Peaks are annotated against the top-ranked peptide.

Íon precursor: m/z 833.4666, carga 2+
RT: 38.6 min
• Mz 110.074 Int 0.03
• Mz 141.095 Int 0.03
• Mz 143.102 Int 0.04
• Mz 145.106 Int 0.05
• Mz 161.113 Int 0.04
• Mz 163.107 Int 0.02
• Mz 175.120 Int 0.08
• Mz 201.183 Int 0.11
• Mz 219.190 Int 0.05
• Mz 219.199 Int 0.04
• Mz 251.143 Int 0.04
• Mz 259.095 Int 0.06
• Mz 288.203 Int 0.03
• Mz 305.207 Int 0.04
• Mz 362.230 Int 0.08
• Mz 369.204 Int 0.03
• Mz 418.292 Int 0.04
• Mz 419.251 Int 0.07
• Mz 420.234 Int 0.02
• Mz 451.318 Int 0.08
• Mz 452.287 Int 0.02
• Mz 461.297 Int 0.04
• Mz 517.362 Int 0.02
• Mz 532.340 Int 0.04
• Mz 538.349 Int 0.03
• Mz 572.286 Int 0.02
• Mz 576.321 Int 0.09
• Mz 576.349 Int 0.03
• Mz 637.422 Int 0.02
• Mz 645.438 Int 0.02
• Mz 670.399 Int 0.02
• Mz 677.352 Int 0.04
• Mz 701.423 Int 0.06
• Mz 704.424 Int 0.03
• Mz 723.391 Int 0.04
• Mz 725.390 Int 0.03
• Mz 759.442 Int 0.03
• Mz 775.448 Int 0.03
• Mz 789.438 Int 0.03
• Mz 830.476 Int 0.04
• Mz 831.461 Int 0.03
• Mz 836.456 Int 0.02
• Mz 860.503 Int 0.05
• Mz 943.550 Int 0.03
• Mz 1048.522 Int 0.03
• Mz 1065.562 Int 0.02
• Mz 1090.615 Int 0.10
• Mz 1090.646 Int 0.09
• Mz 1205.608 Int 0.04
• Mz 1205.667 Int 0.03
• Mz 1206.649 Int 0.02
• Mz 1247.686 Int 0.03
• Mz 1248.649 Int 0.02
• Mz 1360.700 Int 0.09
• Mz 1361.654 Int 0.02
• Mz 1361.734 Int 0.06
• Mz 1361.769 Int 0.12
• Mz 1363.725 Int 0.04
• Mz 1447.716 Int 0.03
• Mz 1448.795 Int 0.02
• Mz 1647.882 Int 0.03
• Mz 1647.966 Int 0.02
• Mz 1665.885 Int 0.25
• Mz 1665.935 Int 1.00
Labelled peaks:
y1 175.12
y2 288.20
y6 701.42
y7 830.48
y8 943.55
y9 1090.62
b1 362.23
b2 461.30
b3 576.32
b4 723.39
p 1665.94
tag ion 305.21
Candidate: [iTRAQ8plex]-GVDFIETVNVIR
Confidence in the match: 0.99
Chemical formula: C68[13C]7H124N19[15N]O22; Precursor error: -13.1 ppm; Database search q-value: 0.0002; Residues the ladder does not order: T7-V10

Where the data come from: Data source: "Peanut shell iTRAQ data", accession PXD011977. The sample was obtained from Arachis hypogaea. Sample details: run type: fraction series; material: shell; extract: high-pH reversed-phase peptide fraction; itraq channels: mixed treatment conditions. Protease for the digest: trypsin. Instrument used: TripleTOF 5600.